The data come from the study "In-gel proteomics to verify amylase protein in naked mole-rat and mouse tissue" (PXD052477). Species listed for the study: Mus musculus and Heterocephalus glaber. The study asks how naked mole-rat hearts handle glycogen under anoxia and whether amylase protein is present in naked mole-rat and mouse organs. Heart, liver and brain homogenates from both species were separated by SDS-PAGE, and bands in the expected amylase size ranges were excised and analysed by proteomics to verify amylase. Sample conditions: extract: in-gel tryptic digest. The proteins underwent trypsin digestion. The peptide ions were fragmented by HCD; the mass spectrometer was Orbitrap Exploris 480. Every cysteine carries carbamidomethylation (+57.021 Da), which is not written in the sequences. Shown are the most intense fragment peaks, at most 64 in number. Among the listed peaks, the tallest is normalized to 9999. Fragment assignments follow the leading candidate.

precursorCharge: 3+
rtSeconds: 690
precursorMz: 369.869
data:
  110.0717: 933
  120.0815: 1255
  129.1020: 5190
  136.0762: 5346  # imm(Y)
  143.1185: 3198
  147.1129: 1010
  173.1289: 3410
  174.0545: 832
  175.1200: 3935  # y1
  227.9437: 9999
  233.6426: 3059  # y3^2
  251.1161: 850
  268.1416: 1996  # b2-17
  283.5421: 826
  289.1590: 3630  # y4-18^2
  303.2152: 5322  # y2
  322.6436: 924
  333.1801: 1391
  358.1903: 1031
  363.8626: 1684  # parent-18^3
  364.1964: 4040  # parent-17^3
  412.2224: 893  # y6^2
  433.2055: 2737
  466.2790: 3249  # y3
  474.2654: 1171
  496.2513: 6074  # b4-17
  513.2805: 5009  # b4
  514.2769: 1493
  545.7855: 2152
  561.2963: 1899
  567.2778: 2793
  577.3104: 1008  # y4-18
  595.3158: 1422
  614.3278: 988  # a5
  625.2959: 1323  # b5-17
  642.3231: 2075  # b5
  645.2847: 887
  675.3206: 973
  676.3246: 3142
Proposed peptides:
1) QRLDEYKR	0.99
Modified residues: none | Formula: C47H78N16O15 | Theoretical neutral mass: 1106.5833 Da | Matched intensity: 50% | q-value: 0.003 | Organism: Heterocephalus glaber | Observed mass: 1106.585 Da | Residues whose order the peaks leave open: Q1-R2, L3-D4